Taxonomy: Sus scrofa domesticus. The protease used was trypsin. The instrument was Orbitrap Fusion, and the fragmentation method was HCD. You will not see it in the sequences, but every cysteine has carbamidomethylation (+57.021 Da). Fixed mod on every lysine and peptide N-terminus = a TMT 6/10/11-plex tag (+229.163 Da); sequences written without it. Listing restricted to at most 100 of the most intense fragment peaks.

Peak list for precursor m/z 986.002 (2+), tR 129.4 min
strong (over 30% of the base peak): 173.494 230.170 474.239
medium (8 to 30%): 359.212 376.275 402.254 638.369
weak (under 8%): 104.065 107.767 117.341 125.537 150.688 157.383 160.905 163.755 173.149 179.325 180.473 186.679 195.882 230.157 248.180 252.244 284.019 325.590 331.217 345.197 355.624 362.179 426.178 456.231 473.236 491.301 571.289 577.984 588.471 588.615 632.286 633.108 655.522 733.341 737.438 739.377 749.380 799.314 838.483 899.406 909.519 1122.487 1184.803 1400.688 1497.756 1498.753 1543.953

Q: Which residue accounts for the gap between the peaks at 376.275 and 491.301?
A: The step is 115.026; aspartate (D) has residue mass 115.027 and matches it.

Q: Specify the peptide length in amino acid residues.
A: A total of 13 residues.

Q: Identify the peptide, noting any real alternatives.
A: EDPPACYATVFDK, probability 0.99

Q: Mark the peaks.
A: cleaved tag 230.170, a1 331.217, b1 359.212, y1 376.275, int. PPAC 426.178, b2-H2O 456.231, b2 474.239, y2 491.301, b3 571.289, y3 638.369, y4 737.438, b5 739.377, y11++ 749.380, y5 838.483, b6 899.406, y6 909.519, y10 1400.688, y11 1497.756, y11 13C 1498.753

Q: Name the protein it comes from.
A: Albumin (ALB, P08835), residues 387 to 399 (shared; other genes: 13).

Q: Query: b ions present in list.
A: b1, b2, b3, b5 and b6.

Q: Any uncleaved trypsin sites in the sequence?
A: No, none.